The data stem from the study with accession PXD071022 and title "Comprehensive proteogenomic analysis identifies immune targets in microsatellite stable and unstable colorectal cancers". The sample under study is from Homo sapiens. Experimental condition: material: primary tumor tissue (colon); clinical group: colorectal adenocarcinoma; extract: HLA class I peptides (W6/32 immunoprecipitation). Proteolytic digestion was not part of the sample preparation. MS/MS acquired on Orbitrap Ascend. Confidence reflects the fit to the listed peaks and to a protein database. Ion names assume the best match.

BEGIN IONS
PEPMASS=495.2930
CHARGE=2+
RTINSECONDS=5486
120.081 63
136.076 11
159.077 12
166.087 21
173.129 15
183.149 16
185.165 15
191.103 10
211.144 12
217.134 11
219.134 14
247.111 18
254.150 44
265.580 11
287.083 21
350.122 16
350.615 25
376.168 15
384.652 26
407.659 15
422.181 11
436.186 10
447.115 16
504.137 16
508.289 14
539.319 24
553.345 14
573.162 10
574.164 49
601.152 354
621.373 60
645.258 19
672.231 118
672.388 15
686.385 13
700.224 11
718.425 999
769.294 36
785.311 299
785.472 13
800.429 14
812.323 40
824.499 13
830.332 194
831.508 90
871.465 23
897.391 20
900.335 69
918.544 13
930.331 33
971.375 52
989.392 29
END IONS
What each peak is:
- 120.081: imm. F
- 159.077: b2
- 166.087: y1
- 183.149: internal LP-28
- 211.144: internal LP
- 254.150: b3-18
- 508.289: y4
- 553.345: internal PLRVS
- 621.373: y5
- 718.425: y6
- 824.499: b8
- 831.508: y7
- 918.544: y8
Putative peptide: ASLPLRVSF
Estimated probability: 99%
Theoretical neutral mass: 988.5706 Da
Precursor mass error: +0.9 ppm
Bond coverage: 6 of 8
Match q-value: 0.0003
Taxon: Homo sapiens